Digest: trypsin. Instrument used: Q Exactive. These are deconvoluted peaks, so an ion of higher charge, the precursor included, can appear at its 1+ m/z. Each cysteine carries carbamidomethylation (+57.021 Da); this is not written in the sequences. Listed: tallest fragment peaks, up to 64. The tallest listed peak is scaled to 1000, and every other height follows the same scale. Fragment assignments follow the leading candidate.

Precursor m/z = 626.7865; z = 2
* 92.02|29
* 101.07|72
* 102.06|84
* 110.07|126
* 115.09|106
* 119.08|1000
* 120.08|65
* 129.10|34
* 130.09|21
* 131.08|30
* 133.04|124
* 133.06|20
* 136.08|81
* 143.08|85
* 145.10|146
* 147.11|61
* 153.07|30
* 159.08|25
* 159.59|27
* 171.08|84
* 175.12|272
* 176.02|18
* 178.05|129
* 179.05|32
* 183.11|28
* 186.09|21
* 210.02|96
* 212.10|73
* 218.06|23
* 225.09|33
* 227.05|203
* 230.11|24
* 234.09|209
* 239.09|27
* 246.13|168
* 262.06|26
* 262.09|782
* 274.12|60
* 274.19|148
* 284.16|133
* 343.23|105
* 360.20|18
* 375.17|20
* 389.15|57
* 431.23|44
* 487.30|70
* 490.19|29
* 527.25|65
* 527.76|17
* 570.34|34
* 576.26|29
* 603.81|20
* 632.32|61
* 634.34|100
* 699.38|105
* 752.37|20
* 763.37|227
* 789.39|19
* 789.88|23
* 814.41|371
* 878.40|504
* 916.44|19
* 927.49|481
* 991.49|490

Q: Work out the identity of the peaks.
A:
* 175.12 = y1
* 274.19 = y2
* 487.30 = y4
* 634.34 = y5
* 763.37 = y6
* 878.40 = y7
* 991.49 = y8
* 576.26 = y9²⁺
* 262.09 = b2
* 375.17 = b3
* 490.19 = b4
* 570.34 = y5-CH4SO
* 699.38 = y6-CH4SO
* 814.41 = y7-CH4SO
* 927.49 = y8-CH4SO
* 234.09 = a2
* 389.15 = internal-CLD
* 102.06 = immonium E
* 133.04 = immonium C(cam)

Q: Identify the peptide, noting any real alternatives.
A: TCLDEM[Oxidation]NVVR, probability 99%

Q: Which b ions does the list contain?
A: b2, b3 and b4.